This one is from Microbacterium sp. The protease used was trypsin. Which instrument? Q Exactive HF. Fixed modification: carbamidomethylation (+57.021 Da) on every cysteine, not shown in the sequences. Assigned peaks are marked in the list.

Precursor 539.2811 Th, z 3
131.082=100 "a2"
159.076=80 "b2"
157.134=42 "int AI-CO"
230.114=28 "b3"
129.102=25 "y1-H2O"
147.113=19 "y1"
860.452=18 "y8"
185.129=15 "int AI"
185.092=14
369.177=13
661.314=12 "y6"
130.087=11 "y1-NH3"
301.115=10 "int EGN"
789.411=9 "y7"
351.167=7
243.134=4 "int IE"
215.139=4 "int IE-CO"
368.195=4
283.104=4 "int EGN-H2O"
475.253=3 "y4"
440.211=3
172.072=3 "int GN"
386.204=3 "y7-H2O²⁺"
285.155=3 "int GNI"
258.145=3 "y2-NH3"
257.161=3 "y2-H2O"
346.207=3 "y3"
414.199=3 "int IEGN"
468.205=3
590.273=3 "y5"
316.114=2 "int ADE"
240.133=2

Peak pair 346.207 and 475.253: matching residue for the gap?
The gap is 129.046, which matches glutamate (E), residue mass 129.043.

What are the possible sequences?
{"SAAIEGNIAKADEAQK": "99%"}

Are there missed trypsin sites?
The sequence shows 1: after K10.

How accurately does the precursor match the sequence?
The computed m/z is 539.2810; the error is therefore +0.1 ppm.